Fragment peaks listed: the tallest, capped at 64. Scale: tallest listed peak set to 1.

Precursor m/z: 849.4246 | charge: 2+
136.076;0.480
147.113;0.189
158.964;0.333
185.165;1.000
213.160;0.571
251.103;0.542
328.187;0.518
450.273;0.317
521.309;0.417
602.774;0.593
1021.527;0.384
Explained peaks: 147.113 is y1+ | 450.273 is y4+ | 521.309 is y5+ | 1021.527 is y10+ | 213.160 is b2+ | 328.187 is b3+ | 185.165 is a2+ | 136.076 is immonium Y
Sequence: LVDYGESGEQVAGFVK
Est. probability: 90%
Modifications: none
Molecular formula: C76H116N18O26
Explained intensity: 73%
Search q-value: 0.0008
Protein match: Carboxypeptidase (Ctsa, A6JXC2)
Order not fixed by the main ion series: L1-V2, Y4-E6, S7-V11, G13-V15

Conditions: Organism: Rattus norvegicus. The study defines the protein composition of scent marks deposited by female rats and compares it with voided urine and clitoral gland extracts to identify the tissue origin of scent proteins. Samples come from Brown Norway and Wistar Han laboratory females and from wild-caught females, and were analysed by label-free quantitative proteomics. Recorded for this sample: method: nanoLC-MS/MS, data-dependent acquisition, label-free. Proteolysis: trypsin.